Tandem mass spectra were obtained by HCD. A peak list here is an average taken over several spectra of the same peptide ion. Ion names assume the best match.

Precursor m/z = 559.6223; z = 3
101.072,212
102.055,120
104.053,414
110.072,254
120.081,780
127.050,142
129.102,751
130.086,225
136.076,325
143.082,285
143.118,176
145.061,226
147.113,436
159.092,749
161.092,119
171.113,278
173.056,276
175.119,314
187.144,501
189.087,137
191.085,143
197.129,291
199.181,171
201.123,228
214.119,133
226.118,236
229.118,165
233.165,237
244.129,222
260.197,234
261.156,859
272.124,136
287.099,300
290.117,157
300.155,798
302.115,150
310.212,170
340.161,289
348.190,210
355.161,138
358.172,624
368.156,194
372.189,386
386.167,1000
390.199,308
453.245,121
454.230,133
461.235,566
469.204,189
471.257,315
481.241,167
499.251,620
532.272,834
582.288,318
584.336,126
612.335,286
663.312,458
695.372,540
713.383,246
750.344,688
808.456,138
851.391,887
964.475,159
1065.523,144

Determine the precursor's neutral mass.
Take the m/z, subtract 1.00728, multiply what remains by 3, and you get 1675.845 Da.

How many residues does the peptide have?
17 residues in total.

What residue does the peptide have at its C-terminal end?
Lysine, symbol K.

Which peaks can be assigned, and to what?
147.113 y(1)+
261.156 y(2)+
390.199 y(3)+
461.235 y(4)+
532.272 y(5)+
663.312 y(6)+
750.344 y(7)+
851.391 y(8)+
964.475 y(9)+
1065.523 y(10)+
173.056 b(2)+
287.099 b(4)+
386.167 b(5)+
499.251 b(6)+
612.335 b(7)+
713.383 b(8)+
129.102 y(1)-H2O+
130.086 y(1)-NH3+
244.129 y(2)-NH3+
372.189 y(3)-H2O+
368.156 b(5)-H2O+
481.241 b(6)-H2O+
695.372 b(8)-H2O+
808.456 b(9)-H2O+
145.061 a(2)+
358.172 a(5)+
471.257 a(6)+
584.336 a(7)+
143.082 AA internal
161.092 TS-CO internal
189.087 TS internal
214.119 GGV internal
272.124 AAE internal
290.117 SMA internal
102.055 Imm-E
104.053 Imm-M

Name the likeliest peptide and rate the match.
N(deam)GGGVILTITSMAAENK
Confidence in the match: 0.99
Other contenders: n/a

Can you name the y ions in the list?
y1, y2, y3, y4, y5, y6, y7, y8, y9 and y10.